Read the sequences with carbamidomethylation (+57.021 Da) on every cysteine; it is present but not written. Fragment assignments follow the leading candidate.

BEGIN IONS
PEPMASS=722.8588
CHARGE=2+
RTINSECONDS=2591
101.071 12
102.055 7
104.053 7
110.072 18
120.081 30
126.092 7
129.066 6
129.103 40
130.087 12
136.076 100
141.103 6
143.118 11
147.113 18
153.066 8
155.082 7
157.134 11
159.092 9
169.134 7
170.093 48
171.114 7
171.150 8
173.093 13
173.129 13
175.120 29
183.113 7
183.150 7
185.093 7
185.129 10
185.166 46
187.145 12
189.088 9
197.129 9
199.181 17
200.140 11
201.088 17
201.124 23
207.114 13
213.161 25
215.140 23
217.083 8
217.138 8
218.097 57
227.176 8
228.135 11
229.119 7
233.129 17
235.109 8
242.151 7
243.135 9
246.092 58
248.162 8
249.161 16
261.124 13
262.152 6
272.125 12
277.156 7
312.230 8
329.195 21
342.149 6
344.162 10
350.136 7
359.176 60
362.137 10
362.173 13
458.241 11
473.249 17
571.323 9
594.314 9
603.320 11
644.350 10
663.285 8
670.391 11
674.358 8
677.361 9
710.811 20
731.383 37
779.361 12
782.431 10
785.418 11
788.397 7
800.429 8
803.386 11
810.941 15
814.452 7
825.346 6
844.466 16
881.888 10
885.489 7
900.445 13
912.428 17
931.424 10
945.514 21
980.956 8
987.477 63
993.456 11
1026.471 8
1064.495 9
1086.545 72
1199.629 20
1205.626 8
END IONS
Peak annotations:
mz,ion
175.120,y1 +R
329.195,y3 +GP
571.323,y5 +IE
670.391,y6 +V
785.418,y7 +D
900.445,y8 +D
1086.545,y10 +VS
1199.629,y11 +I
246.092,b2 +NM
359.176,b3 +I
458.241,b4 +V
987.477,b9
342.149,b3-NH3
218.097,a2
102.055,immonium E
104.053,immonium M
Assignment: NMIVSDDVIEGPR, almost certain
Elemental formula: C60H101N17O22S; Calculated mass: 1443.7028 Da; Mass error: +0.2 ppm; Cleavages seen: 10 of 12; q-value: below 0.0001; Precursor neutral mass: 1443.703 Da; Residues whose order the peaks leave open: N1-M2, G11-P12

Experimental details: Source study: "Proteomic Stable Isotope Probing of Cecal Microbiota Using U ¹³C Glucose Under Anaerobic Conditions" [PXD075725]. The sample: organism: mouse cecal microbiota; treatment: 100% U-13C glucose labelling; medium: deoxygenated M9 medium with 0.3 g/L sodium thioglycolate; setting: anaerobic incubation. Digestion: trypsin. Setup: Orbitrap Fusion Lumos, HCD.